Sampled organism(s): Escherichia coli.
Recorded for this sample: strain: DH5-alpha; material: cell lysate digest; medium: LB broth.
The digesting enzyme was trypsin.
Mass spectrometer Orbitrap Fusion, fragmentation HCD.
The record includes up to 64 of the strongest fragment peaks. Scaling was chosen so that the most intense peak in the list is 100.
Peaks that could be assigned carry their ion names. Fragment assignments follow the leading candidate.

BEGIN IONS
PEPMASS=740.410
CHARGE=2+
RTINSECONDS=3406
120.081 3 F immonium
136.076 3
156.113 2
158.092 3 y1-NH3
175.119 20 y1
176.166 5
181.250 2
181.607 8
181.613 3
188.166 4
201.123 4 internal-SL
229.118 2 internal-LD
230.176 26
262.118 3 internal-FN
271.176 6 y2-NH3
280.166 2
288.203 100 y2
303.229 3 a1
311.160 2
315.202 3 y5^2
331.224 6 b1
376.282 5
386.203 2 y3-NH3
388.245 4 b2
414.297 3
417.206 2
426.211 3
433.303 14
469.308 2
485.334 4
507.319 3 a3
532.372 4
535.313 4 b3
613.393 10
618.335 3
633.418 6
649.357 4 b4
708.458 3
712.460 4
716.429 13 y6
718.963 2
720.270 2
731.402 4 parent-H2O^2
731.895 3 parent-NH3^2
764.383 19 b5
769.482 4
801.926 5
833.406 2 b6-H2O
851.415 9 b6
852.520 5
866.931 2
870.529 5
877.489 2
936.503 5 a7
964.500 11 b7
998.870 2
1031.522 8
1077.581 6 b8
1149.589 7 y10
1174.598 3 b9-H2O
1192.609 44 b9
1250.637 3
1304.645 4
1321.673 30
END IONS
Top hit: (tmt)-TGFNDSLLDIR - confident
Monoisotopic mass: 1478.7932 Da
Matched intensity: 61%
Bond coverage: 10 of 10